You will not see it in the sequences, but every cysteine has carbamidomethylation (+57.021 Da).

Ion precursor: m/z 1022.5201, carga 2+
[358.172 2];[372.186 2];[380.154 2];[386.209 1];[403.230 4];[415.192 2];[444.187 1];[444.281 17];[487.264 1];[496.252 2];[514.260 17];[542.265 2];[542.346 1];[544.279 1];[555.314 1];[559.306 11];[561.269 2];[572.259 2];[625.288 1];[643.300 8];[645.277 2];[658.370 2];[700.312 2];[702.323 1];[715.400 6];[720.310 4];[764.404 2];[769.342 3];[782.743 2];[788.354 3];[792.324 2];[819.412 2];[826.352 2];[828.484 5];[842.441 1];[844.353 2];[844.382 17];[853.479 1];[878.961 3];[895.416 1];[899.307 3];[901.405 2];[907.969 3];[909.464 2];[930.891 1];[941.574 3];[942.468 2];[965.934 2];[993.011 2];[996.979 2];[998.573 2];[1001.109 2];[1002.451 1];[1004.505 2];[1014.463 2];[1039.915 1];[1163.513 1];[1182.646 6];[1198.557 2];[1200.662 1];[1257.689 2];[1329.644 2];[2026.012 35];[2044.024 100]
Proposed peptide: AASQGVEGSGW(ox)GILGVDPISK
Match confidence: good
Elemental formula: C89H142N24O31
Theoretical neutral mass: 2043.0273 Da
Precursor error: -0.8 ppm
Intensity explained: 67%
Bonds covered: 15 of 20
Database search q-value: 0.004
Protein match: Superoxide dismutase (Amuc_1592, B2ULM5)
Location: 129-149
Observed mass: 2043.026 Da
Order taken from the database: A1-S3, P18-K21
Annotated peaks: y4 at 444.281, y5 at 559.306, y6 at 658.370, y7 at 715.400, y8 at 828.484, y9 at 941.574, y10 at 998.573, y11 at 1200.662, y12 at 1257.689, y18++ at 907.969, b4 at 358.172, b5 at 415.192, b6 at 514.260, b7 at 643.300, b8 at 700.312, b10 at 844.382, b14 at 1329.644, y11-H2O at 1182.646, y19-H2O++ at 942.468, b6-H2O at 496.252, b7-H2O at 625.288, b9-H2O at 769.342, b13-H2O at 1198.557, prec at 2044.024, internal SQGV at 372.186

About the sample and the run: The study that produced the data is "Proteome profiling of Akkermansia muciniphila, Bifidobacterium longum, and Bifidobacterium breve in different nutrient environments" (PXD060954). This sample is of Akkermansia muciniphila ATCC BAA-835 origin. Conditions of this sample: strain: ATCC BAA-835; treatment: monoculture; medium: BHI base medium; material: cell pellet; time: 24 h. Digest: trypsin. Measurements were performed with timsTOF Pro as the instrument.